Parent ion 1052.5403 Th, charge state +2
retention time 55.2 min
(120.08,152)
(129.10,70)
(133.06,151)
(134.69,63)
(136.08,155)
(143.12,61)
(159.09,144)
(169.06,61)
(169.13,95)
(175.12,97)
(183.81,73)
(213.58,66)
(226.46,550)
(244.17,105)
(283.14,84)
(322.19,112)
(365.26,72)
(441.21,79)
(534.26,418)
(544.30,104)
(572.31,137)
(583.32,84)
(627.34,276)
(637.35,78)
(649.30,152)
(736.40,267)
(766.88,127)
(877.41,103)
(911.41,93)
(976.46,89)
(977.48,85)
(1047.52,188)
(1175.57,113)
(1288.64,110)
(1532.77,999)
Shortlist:
  GVSTNIPFLQAVLDDPDFR, probability 0.65
  GVSTNIPFLQAVIDDPDFR, probability 0.30
These differ only by I and L, which have the same mass.
Neutral mass: 2103.066 Da
Assignments, assuming the first: 175.12 [y1]; 322.19 [y2]; 534.26 [y4]; 649.30 [y5]; 877.41 [y7]; 976.46 [y8]; 1047.52 [y9]; 1175.57 [y10]; 1288.64 [y11]; 1532.77 [y13]; 766.88 [y13++]; 572.31 [b6]; 441.21 [b5-H2O]; 129.10 [a2]; 120.08 [imm. F]

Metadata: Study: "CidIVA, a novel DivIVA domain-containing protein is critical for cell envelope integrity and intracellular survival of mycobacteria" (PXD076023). Experimental condition: organism: Mycobacterium smegmatis; material: cell lysate immunoprecipitate; treatment: anti-FLAG pull-down; time: 12 h growth. Enzyme: trypsin. How were the spectra acquired? On orbitrap, using HCD.